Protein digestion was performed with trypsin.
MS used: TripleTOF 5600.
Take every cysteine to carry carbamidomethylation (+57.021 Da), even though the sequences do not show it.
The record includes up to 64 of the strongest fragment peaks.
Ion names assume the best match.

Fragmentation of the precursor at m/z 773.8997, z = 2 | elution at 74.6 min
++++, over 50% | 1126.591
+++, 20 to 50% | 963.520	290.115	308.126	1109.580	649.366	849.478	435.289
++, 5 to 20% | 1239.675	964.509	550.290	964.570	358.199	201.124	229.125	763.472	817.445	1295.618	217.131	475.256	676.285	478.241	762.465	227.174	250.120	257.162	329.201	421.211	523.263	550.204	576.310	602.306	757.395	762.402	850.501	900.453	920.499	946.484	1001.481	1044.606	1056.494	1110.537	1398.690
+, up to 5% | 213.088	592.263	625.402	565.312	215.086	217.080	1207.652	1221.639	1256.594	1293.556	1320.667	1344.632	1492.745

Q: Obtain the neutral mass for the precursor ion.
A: The expression (m/z − 1.00728) × 2 evaluates to 1545.785 Da.

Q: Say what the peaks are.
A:
* 201.124 = internal SL
* 290.115 = b3-H2O
* 308.126 = b3
* 421.211 = b4
* 475.256 = internal LVDF
* 550.290 = y4
* 649.366 = y5
* 762.465 = y6
* 849.478 = y7
* 946.484 = y8-NH3
* 963.520 = y8
* 1109.580 = y9-NH3
* 1126.591 = y9
* 1221.639 = y10-H2O
* 1239.675 = y10

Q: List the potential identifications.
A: GSYIYNSLVDFIR
P(correct): 0.99

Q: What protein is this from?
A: threonine--tRNA ligase (tars1, A0A8K9UWV6), residues 480 to 492.

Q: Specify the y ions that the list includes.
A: y4, y5, y6, y7, y8, y9 and y10.

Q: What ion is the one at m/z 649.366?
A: At m/z 649.366 the ion is y5, which denotes the last 5 residues (VDFIR), charge 1+.